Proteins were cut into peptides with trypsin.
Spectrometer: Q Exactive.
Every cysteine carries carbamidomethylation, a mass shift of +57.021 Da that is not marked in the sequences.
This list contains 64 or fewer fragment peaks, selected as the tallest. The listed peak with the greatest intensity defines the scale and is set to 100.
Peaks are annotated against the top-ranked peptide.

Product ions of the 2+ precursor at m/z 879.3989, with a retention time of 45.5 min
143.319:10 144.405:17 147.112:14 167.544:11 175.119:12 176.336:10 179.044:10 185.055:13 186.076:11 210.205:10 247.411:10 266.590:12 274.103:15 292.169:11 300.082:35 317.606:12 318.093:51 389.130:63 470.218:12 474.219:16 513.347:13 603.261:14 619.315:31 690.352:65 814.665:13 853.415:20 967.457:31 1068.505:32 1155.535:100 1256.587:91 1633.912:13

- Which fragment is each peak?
  * 175.119 = y1+
* 185.055 = b2-H2O+
* 274.103 = int. SDA
* 300.082 = b3-H2O+
* 318.093 = b3+
* 389.130 = b4+
* 603.261 = b6+
* 619.315 = y5+
* 690.352 = y6+
* 853.415 = y7+
* 967.457 = y8+
* 1068.505 = y9+
* 1155.535 = y10+
* 1256.587 = y11+

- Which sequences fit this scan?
  #1 DSDALTSTNYASQTQR	99%

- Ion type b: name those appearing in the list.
  b3, b4 and b6.

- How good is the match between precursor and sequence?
  The computed m/z is 879.4005; the error is therefore -1.8 ppm.

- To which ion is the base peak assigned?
  At m/z 1155.535 the ion is y10+, which denotes the last 10 residues (STNYASQTQR), charge 1+.

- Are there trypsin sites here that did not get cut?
  No missed cleavages.